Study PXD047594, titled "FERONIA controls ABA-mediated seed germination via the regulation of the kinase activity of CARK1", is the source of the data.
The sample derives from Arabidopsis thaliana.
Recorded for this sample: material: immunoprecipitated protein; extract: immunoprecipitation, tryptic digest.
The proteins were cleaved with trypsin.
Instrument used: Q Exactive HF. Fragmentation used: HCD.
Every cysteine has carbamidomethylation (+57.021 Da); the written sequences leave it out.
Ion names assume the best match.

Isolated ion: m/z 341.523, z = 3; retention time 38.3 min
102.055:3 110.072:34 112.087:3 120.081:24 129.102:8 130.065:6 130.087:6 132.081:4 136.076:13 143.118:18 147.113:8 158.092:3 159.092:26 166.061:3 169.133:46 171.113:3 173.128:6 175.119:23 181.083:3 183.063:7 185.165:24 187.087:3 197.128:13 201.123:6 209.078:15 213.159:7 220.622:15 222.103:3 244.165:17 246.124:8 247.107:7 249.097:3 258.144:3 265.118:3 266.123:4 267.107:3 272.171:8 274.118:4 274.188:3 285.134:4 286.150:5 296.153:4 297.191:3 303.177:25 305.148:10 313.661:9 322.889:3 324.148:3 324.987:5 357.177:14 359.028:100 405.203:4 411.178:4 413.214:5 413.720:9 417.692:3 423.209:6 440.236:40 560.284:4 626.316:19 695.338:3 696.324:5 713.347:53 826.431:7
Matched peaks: 175.119 = y1 +R | 303.177 = y2 +Q | 440.236 = y3 +H | 220.622 = y3 2+ | 626.316 = y4 +W | 313.661 = y4 2+ | 713.347 = y5 +S | 357.177 = y5 2+ | 826.431 = y6 +L | 413.720 = y6 2+ | 197.128 = b2 +PV | 158.092 = y1-NH3 | 286.150 = y2-NH3 | 423.209 = y3-NH3 | 305.148 = y4-NH3 2+ | 695.338 = y5-H2O | 696.324 = y5-NH3 | 405.203 = y6-NH3 2+ | 169.133 = a2 | 173.128 = internal-LS-CO | 185.165 = internal-VL-CO | 201.123 = internal-LS | 213.159 = internal-VL | 246.124 = internal-SW-CO | 266.123 = internal-HQ | 274.118 = internal-SW | 296.153 = internal-WH-CO | 324.148 = internal-WH | 411.178 = internal-SWH | 110.072 = imm(H) | 112.087 = imm(R-NH3) | 159.092 = imm(W)
First choice: PVLSWHQR
How sure: very strong, 99%
PTMs: none; Molecular formula: C47H71N15O11; Calculated mass: 1021.5457 Da; Bond coverage: 6 of 7; Taxon: Arabidopsis thaliana; Measured neutral mass: 1021.547 Da